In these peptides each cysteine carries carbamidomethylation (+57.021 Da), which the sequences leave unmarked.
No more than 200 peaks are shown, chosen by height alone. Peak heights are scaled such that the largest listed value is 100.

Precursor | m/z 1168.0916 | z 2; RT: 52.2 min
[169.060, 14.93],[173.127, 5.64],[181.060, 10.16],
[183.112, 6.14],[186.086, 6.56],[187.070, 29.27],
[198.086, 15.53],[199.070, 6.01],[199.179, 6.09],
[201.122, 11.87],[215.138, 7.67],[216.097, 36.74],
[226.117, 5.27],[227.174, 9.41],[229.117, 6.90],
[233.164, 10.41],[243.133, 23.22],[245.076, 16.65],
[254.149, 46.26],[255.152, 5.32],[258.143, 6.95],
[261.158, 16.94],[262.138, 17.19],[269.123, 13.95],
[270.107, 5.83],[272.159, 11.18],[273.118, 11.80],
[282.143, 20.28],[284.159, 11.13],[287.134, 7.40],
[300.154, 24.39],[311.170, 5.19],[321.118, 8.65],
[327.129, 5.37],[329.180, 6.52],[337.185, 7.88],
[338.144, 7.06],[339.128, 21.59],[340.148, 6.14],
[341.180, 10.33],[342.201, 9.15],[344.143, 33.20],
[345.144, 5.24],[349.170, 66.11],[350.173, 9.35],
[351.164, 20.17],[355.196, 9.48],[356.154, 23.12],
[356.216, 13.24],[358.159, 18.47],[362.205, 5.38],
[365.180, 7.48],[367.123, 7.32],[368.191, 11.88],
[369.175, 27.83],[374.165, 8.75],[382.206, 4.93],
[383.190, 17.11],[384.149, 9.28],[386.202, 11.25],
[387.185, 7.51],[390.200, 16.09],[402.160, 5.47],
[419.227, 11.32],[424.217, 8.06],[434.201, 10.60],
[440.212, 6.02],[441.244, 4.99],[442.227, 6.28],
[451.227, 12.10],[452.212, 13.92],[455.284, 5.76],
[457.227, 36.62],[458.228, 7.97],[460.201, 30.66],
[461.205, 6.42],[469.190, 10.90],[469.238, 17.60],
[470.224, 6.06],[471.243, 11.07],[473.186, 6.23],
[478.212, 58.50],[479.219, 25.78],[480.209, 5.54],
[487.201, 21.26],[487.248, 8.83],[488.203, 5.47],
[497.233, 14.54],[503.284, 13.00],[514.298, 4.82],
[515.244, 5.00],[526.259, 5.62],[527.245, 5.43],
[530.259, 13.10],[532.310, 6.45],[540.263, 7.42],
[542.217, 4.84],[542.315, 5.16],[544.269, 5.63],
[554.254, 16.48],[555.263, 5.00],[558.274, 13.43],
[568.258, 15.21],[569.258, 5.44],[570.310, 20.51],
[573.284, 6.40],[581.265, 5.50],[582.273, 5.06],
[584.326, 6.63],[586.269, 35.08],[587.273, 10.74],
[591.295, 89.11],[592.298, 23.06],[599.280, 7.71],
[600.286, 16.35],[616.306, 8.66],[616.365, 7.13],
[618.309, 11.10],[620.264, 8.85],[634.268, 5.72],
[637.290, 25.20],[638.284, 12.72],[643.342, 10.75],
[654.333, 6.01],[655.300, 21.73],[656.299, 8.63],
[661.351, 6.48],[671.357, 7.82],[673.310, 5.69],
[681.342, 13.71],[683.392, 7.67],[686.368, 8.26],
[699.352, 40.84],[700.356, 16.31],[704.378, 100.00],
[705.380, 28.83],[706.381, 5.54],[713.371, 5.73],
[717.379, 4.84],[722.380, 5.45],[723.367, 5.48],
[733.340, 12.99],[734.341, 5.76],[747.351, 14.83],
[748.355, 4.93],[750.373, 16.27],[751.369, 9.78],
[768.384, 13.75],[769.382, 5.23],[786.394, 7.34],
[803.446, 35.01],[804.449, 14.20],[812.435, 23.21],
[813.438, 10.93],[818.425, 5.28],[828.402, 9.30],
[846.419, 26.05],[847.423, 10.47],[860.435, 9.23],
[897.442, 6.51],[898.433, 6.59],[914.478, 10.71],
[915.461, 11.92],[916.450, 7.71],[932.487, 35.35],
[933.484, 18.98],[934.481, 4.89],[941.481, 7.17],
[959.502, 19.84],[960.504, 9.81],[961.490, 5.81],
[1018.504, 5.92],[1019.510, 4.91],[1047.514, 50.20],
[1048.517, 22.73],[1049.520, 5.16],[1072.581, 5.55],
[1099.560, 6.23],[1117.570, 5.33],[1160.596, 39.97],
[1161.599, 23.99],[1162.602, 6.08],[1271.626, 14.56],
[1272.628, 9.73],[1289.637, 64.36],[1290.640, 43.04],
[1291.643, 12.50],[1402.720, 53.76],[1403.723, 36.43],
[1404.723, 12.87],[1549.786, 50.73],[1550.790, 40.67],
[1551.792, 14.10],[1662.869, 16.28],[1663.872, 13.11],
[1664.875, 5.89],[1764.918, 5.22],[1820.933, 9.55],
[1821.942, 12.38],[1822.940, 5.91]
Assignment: EGISQGTLFIEIDEVLLESDK (secure)
PTMs: none
Chemical formula: C103H167N23O38
Bond coverage: 17 of 20
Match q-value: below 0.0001
Order taken from the database: E1-G2, G6-T7, D20-K21
Marked peaks:
169.060 → b2-H2O
173.127 → internal-IS-CO
183.112 → internal-IS-H2O
186.086 → internal-QG
187.070 → b2
198.086 → internal-SQ-H2O
199.179 → internal-LL-CO
201.122 → internal-IS
215.138 → internal-TL
216.097 → internal-SQ
227.174 → internal-LL
229.117 → internal-ID
233.164 → internal-LF-CO
243.133 → internal-IE
245.076 → internal-DE
258.143 → internal-GIS
261.158 → internal-LF
262.138 → y2
269.123 → internal-QGT-H2O
272.159 → a3
273.118 → internal-SQG
282.143 → b3-H2O
287.134 → internal-QGT
300.154 → b3
311.170 → internal-ISQ-H2O
329.180 → internal-ISQ
340.148 → internal-EID-H2O
342.201 → internal-EVL
344.143 → internal-DEV
345.144 → internal-DEV+i
349.170 → y3
350.173 → y3+i
356.216 → internal-IEI
358.159 → internal-EID
362.205 → internal-TLF
369.175 → b4-H2O
374.165 → internal-SQGT
386.202 → internal-GISQ
387.185 → b4
390.200 → internal-FIE
419.227 → internal-GTLF
455.284 → internal-EVLL
457.227 → internal-IDEV
458.228 → internal-IDEV+i
460.201 → y4-H2O
461.205 → y4-H2O+i
471.243 → internal-IEID
478.212 → y4
479.219 → y4+i
487.201 → internal-EIDE
487.248 → a5
488.203 → internal-EIDE+i
497.233 → b5-H2O
503.284 → internal-LFIE
515.244 → b5
554.254 → b6-H2O
573.284 → y5-H2O
591.295 → y5
592.298 → y5+i
655.300 → b7-H2O
656.299 → b7-H2O+i
673.310 → b7
686.368 → y6-H2O
704.378 → y6
705.380 → y6+i
706.381 → y6+2i
768.384 → b8-H2O
769.382 → b8-H2O+i
786.394 → b8
803.446 → y7
804.449 → y7+i
914.478 → y8-H2O
932.487 → y8
933.484 → y8+i
934.481 → y8+2i
1047.514 → y9
1048.517 → y9+i
1049.520 → y9+2i
1160.596 → y10
1161.599 → y10+i
1162.602 → y10+2i
1271.626 → y11-H2O
1272.628 → y11-H2O+i
1289.637 → y11
1290.640 → y11+i
1291.643 → y11+2i
1402.720 → y12
1403.723 → y12+i
1404.723 → y12+2i
1549.786 → y13
1550.790 → y13+i
1551.792 → y13+2i
1662.869 → y14
1663.872 → y14+i
1664.875 → y14+2i
1820.933 → y16
1821.942 → y16+i
1822.940 → y16+2i

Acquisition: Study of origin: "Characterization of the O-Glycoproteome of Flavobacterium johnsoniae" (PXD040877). The sample is from Flavobacterium johnsoniae UW101. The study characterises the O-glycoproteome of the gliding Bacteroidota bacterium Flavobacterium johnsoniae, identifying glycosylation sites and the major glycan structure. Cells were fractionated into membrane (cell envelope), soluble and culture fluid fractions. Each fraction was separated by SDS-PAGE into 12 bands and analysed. Sample details: strain: UW101; material: soluble fraction; extract: SDS-PAGE gel bands, trypsin digest. The protease here was trypsin. The experiment used Orbitrap Fusion Lumos as its mass spectrometer.